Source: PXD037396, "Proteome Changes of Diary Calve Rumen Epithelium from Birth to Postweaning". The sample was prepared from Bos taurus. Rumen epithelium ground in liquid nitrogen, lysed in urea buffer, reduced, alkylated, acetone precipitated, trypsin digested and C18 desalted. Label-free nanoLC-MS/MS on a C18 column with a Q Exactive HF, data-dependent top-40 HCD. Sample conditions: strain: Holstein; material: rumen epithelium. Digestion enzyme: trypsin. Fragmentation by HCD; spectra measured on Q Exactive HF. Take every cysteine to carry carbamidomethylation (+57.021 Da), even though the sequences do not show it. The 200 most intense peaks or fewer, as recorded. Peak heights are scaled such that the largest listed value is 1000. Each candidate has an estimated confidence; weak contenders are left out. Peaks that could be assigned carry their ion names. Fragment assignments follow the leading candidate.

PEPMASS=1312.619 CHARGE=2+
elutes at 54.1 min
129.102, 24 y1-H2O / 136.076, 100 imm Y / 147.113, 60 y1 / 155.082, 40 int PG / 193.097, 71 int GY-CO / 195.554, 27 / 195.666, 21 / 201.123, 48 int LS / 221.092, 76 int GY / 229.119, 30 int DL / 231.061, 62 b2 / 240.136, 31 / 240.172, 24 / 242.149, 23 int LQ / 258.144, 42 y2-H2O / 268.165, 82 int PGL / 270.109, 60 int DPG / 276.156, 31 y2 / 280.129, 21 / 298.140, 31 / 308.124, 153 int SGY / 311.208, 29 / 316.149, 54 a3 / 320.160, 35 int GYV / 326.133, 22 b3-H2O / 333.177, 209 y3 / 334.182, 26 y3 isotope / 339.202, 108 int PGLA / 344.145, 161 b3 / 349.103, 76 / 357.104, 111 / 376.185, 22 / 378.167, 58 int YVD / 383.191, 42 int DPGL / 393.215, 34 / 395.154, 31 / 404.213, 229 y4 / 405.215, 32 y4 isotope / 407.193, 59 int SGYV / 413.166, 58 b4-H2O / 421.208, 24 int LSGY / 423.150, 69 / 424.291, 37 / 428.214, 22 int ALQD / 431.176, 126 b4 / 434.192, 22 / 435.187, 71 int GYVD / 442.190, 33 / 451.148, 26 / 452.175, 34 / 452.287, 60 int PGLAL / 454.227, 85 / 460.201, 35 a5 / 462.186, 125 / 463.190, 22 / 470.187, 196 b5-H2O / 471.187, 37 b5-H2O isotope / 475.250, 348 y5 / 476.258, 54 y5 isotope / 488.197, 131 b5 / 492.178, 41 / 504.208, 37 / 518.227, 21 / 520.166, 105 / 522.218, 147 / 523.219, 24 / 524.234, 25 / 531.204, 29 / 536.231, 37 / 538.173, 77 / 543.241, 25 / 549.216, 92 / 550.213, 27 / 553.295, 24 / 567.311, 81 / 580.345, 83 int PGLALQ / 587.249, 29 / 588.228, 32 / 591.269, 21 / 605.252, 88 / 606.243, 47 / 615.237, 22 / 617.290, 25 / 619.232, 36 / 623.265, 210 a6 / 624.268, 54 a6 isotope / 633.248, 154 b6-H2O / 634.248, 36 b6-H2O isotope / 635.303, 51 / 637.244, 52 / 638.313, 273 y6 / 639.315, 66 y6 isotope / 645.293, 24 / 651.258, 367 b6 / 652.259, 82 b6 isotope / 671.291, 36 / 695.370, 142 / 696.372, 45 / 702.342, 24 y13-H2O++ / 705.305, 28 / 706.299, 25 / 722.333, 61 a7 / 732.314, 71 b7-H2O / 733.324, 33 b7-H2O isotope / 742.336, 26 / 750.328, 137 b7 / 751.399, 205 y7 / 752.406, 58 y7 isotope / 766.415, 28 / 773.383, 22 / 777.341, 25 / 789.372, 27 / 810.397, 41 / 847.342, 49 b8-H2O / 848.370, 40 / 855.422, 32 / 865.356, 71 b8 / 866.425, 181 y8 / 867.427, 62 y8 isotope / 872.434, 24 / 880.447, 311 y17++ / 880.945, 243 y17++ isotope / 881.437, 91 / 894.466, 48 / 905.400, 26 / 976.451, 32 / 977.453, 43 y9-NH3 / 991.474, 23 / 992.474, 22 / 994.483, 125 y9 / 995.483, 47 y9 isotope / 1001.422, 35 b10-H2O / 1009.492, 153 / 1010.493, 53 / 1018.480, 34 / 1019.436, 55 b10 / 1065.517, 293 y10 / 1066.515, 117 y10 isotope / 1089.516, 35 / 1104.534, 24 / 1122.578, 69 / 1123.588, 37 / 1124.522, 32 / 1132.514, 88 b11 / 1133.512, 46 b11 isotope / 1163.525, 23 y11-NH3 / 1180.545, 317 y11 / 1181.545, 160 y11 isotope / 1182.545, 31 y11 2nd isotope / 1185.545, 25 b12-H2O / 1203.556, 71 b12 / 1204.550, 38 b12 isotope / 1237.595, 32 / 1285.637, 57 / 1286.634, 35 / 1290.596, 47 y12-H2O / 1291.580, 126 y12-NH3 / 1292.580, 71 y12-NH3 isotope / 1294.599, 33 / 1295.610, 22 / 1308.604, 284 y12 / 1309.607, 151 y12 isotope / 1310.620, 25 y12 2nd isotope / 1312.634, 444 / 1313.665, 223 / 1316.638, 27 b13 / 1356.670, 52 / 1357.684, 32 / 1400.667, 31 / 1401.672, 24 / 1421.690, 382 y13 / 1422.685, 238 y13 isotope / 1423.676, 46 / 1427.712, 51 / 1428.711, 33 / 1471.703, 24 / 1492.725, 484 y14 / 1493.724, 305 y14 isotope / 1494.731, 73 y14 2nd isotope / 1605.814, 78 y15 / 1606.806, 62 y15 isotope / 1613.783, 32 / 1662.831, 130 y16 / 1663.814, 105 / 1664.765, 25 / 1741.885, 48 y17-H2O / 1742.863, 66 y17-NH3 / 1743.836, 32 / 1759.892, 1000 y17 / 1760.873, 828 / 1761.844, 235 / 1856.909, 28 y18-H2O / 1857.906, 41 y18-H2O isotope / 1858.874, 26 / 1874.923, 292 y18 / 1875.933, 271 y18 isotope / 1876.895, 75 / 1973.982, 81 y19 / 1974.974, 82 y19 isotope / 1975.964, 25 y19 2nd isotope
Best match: DDLSGYVDPGLALQDAQDLYAAGEK [high]
Chemical formula: C114H174N28O43 | Share of listed intensity explained: 67% | Cleavages seen: 23 of 24 | Neutral mass: 2623.223 Da | Residues whose order the peaks leave open: none